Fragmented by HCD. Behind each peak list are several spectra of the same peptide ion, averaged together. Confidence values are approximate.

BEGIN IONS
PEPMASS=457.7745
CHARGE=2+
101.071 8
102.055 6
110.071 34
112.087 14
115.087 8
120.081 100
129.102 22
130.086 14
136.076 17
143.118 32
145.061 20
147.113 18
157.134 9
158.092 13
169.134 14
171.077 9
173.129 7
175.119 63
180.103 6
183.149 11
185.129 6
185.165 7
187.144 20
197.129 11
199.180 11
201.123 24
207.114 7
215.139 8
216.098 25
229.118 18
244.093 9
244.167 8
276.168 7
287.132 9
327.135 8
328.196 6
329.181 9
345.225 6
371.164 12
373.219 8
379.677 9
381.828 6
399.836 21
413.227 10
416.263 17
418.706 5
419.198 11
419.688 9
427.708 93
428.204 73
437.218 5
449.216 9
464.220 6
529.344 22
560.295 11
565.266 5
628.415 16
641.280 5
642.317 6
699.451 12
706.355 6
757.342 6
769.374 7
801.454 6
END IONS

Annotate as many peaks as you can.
[(112.087, "imm R-NH3"), (145.061, "b2"), (158.092, "y1-NH3"), (175.119, "y1"), (216.098, "b3"), (287.132, "b4"), (328.196, "y3-NH3"), (345.225, "y3"), (416.263, "y4"), (529.344, "y5"), (628.415, "y6"), (699.451, "y7")]

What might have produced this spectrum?
SGAAVLAGLR - 99%

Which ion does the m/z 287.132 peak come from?
m/z 287.132 is assigned as b4, that is, the first 4 residues (SGAA), charge 1+.